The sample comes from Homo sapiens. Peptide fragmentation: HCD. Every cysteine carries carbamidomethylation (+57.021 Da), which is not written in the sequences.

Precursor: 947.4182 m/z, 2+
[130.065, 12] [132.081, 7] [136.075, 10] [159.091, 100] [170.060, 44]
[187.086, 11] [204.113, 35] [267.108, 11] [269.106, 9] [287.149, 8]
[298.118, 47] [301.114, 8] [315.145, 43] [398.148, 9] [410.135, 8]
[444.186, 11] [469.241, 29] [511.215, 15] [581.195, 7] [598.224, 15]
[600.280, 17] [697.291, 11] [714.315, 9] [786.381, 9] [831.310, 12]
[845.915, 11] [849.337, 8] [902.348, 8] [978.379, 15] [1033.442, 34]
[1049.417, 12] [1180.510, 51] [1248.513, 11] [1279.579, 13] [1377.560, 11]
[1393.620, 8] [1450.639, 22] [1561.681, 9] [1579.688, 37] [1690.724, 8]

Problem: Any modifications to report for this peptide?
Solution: Yes. On the peptide: deamidation on Q3.

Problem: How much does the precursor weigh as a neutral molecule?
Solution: Mass (neutral) 1892.822 Da, computed as (m/z − 1.00728) × 2.

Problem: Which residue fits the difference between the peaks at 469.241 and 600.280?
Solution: The spacing of 131.039 matches methionine (M), whose residue mass is 131.040.

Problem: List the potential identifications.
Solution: WQQ(deam)GNVFSCSVMHEAL
Estimated confidence: confident

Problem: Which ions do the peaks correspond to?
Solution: 159.091: Imm-W; 267.108: internal HE; 269.106: internal MH; 287.149: a2; 298.118: b2-NH3; 301.114: internal Q(deam)GN; 315.145: b2; 398.148: internal MHE; 444.186: b3; 469.241: y4; 598.224: b5-NH3; 600.280: y5; 697.291: b6-NH3; 714.315: b6; 786.381: y7; 1033.442: y9; 1180.510: y10; 1279.579: y11; 1393.620: y12; 1450.639: y13; 1561.681: y14-H2O; 1579.688: y14; 1690.724: y15-NH3

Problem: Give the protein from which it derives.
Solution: Immunoglobulin gamma-1 heavy chain (P0DOX5), residues 419 to 434; the same sequence is also encoded elsewhere (other genes: 2).

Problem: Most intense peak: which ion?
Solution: The signal at m/z 159.091 corresponds to Imm-W, namely the immonium ion of tryptophan.